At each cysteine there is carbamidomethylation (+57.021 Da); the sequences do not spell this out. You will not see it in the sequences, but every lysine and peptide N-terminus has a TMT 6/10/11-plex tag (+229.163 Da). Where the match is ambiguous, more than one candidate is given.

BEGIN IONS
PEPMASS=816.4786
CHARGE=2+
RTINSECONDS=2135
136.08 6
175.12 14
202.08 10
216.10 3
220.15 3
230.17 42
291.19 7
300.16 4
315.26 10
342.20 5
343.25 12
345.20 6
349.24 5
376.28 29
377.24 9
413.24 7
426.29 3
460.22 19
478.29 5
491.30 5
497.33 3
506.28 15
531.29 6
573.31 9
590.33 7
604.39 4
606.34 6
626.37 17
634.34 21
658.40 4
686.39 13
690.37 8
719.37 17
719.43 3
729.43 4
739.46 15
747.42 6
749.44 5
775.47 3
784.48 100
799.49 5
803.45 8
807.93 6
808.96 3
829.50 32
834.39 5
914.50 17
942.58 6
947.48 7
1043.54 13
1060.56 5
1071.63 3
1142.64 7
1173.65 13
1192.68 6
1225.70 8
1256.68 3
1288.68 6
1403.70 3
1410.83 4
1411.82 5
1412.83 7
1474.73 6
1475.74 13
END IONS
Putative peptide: LM[Oxidation]AELPQLDK
Reliability: 0.99
Alternative assignments: none in contention
PTMs: oxidation on M2
Elemental formula: C67[13C]8H128N14[15N]2O21S
Precursor mass error: +3.5 ppm
Cleavages seen: 7 of 9
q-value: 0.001
Precursor neutral mass: 1630.943 Da
Order taken from the database: M2-A3, P6-Q7
Peak annotations:
230.17  cleaved tag
315.26  a1+
343.25  b1+
376.28  y1+
426.29  b2-CH4SO+
491.30  y2+
497.33  b3-CH4SO+
604.39  y3+
626.37  b4-CH4SO+
690.37  b4+
739.46  b5-CH4SO+
784.48  parent-CH4SO++
803.45  b5+
829.50  y5+
942.58  y6+
1071.63  y7+
1192.68  b9-CH4SO+
1225.70  y9-CH4SO+
1256.68  b9+
Likely interfering peptide: DDLLLDEVTSQR (2+), giving y1+ 175.12, b2+ 460.22, b3+ 573.31, y5+ 590.33, b4+ 686.39, y6+ 719.37, y7+ 834.39, b6+ 914.50, y8+ 947.48, b7+ 1043.54, y9+ 1060.56, y10+ 1173.65, y11+ 1288.68

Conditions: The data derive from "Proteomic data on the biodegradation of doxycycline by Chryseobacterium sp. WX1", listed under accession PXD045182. Source organism: Chryseobacterium sp. P567. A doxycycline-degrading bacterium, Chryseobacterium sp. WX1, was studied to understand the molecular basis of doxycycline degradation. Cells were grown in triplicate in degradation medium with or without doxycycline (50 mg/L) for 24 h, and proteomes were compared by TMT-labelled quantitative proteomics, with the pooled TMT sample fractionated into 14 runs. The sample: strain: WX1; material: cells; time: 24 h; medium: doxycycline degradation medium. Digestion enzyme: trypsin. Spectra were recorded on Orbitrap Exploris 480 using HCD fragmentation.